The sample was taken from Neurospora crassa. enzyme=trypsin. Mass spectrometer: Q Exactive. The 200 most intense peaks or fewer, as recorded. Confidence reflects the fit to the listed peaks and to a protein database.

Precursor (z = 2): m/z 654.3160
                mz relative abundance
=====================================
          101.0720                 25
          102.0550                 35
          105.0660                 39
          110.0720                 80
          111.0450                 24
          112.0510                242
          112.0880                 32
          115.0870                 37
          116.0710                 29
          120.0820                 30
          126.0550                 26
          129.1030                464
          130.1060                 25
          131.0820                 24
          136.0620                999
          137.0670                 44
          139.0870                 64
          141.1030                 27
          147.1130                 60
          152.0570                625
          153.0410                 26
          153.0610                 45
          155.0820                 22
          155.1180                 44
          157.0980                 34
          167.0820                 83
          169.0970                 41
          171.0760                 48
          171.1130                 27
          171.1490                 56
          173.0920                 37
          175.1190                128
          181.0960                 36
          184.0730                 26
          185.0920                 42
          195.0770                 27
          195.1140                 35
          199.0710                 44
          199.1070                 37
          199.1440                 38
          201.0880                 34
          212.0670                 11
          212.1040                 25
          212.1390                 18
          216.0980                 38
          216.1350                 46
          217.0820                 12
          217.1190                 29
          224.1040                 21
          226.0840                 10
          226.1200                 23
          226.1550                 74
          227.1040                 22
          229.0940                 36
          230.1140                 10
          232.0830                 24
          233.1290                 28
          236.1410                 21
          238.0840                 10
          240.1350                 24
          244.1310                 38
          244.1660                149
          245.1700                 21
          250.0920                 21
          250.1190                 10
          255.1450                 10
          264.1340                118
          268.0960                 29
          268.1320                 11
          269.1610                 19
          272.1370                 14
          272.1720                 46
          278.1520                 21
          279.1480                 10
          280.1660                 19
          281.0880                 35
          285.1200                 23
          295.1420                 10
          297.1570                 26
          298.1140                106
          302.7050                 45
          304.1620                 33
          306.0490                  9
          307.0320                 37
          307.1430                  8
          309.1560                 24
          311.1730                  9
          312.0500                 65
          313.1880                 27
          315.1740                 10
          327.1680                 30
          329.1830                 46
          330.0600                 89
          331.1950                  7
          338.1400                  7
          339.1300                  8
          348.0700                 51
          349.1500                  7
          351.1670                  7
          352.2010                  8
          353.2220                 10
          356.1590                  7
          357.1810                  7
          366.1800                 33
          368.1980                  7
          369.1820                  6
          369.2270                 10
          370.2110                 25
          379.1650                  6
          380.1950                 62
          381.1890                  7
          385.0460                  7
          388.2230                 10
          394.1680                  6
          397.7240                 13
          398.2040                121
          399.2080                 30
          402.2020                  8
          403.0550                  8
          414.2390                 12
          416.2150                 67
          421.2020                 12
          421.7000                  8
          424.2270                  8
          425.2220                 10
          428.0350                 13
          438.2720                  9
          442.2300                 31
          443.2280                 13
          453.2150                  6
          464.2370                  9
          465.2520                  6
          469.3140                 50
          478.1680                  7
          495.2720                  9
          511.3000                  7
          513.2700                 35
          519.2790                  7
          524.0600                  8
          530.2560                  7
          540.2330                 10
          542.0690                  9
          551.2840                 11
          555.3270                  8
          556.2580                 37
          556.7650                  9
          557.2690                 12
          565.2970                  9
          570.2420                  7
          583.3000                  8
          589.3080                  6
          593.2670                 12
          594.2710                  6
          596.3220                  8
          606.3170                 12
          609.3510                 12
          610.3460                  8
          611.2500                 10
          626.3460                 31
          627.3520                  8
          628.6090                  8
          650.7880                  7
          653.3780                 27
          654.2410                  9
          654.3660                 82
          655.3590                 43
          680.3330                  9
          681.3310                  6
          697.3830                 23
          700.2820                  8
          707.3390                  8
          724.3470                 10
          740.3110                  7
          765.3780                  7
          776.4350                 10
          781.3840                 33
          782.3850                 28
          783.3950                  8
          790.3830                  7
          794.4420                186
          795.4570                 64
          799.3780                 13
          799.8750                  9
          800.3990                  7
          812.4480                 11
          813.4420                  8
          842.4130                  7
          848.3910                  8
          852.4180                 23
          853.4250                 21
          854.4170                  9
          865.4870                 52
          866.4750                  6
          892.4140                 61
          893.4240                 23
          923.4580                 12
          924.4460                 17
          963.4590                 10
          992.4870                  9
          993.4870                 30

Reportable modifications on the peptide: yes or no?
Yes, the peptide is modified: phosphorylation on S10.

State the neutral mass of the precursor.
Using (m/z − 1.00728) × 2, the mass is 1306.617 Da.

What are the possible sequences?
ESKAPALAES[Phospho]PK
Confidence: 99%

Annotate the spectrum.
102.0550	a1
129.1030	y1-H2O
130.1060	y1-H2O iso1
147.1130	y1
199.0710	b2-H2O
217.0820	b2
226.1550	y2-H2O
244.1660	y2
245.1700	y2 iso1
313.1880	y3-H3PO4
327.1680	b3-H2O
388.2230	a4
397.7240	y8-H3PO4²⁺
398.2040	b4-H2O
399.2080	b4-H2O iso1
416.2150	b4
442.2300	y4-H3PO4
513.2700	b5
611.2500	y5
626.3460	y6-H3PO4
627.3520	y6-H3PO4 iso1
697.3830	b7
794.4420	y8-H3PO4
865.4870	y9-H3PO4
892.4140	y8
893.4240	y8 iso1
963.4590	y9

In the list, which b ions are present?
b2, b4, b5 and b7.

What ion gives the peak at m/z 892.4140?
For m/z 892.4140, the assignment is y8: the last 8 residues (PALAESPK), charge 1+.